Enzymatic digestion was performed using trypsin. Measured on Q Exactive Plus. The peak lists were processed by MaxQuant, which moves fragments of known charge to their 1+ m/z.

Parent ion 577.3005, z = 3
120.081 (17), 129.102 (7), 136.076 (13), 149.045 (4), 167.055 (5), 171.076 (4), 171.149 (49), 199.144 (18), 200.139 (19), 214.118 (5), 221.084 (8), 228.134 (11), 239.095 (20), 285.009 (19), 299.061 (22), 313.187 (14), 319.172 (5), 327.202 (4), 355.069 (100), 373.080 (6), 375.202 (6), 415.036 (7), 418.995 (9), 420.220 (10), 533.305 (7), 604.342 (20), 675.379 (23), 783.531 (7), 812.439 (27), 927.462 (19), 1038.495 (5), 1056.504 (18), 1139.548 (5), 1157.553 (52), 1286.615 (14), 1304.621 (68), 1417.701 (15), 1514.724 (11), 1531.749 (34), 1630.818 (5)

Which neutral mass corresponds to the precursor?
A neutral mass of 1728.880 Da follows from (m/z − 1.00728) × 3.

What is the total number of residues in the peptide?
Peptide length = 16 residues.

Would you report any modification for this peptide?
No reportable modification.

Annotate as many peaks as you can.
y3 +GSR at 319.17, y4 +T at 420.22, y5 +L at 533.31, y6 +A at 604.34, y7 +A at 675.38, y8 +H at 812.44, y9 +D at 927.46, y10 +E at 1056.50, y11 +T at 1157.55, y12 +F at 1304.62, y13 +L at 1417.70, y14 +N at 1531.75, y15 +V at 1630.82, b2 +VV at 199.14, b3 +N at 313.19, y11-H2O at 1139.55, y12-H2O at 1286.62, y14-NH3 at 1514.72, b9-NH3 at 1038.50, a2 at 171.15, int. NL-CO at 200.14, int. VN at 214.12, int. NL at 228.13, int. VNL at 327.20, int. NLF at 375.20, immonium F at 120.08

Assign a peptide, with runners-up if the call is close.
VVNLFTEDHAALTGSR [near certain, 99%]